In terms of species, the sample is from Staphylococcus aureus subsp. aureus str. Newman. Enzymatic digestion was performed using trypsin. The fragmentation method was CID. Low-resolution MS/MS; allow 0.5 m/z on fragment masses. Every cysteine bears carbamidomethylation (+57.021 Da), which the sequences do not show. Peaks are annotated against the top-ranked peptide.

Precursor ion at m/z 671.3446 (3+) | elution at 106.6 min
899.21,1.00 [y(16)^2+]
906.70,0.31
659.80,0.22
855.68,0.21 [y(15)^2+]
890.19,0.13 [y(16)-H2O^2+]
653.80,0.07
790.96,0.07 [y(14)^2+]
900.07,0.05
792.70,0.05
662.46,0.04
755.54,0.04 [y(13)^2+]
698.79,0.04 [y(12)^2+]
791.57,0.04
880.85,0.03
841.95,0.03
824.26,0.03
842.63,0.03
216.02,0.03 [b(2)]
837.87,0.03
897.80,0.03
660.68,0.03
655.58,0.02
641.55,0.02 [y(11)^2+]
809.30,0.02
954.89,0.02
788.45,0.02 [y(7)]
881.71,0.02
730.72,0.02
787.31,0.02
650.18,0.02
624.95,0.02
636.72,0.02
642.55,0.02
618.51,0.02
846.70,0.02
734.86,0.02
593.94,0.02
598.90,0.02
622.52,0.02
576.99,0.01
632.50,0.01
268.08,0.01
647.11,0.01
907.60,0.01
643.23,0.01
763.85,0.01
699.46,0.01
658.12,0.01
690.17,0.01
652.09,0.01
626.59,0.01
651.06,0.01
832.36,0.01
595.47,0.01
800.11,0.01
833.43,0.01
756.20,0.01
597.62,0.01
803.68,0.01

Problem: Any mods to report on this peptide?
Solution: Yes - a heavy SILAC label on K11 and a heavy SILAC label on K18.

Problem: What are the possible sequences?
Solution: SQSEALDELDK[Label:13C(6)15N(2)]LGFTTNK[Label:13C(6)15N(2)] (99%)

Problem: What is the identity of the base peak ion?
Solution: The peak at m/z 899.21 belongs to y(16)^2+, i.e. the last 16 residues (SEALDELDKLGFTTNK), charge 2+.

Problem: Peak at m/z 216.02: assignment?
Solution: The m/z 216.02 peak is b(2), meaning the first 2 residues (SQ), charge 1+.

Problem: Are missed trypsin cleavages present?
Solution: It has none.

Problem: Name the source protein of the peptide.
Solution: DNA ligase (ligA, A6QID2), residues 231 to 248.